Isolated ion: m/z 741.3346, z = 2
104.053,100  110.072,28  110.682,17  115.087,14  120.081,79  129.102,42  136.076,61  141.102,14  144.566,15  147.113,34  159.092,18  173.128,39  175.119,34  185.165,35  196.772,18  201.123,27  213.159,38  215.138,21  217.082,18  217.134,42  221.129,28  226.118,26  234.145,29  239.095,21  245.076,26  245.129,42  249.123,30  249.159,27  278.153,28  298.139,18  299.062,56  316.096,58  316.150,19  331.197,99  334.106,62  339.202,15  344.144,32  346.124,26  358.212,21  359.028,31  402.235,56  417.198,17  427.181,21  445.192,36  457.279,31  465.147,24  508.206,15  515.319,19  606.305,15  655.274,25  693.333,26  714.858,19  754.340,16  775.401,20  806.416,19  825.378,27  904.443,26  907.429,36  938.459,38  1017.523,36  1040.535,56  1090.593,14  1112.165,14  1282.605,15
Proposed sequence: DSMMIEEMLAPSK (0.99)
Monoisotopic mass: 1480.6612 Da; Mass error: -4.4 ppm; Matched intensity: 30%; Bonds covered: 9 of 12; Measured neutral mass: 1480.655 Da; Order not fixed by the main ion series: D1-M3, E7-M8
Annotated peaks: 147.11 is y1 | 234.15 is y2 | 331.20 is y3 | 402.24 is y4 | 515.32 is y5 | 775.40 is y7 | 904.44 is y8 | 1017.52 is y9 | 334.11 is b3 | 465.15 is b4 | 129.10 is y1-H2O | 316.10 is b3-H2O | 104.05 is immonium M

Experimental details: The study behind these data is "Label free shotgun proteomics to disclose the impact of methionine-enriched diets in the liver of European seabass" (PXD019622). Sample origin: Dicentrarchus labrax. Recorded for this sample: material: liver; time: 85 days of feeding. Proteins were subjected to digestion with trypsin. Acquired on Q Exactive.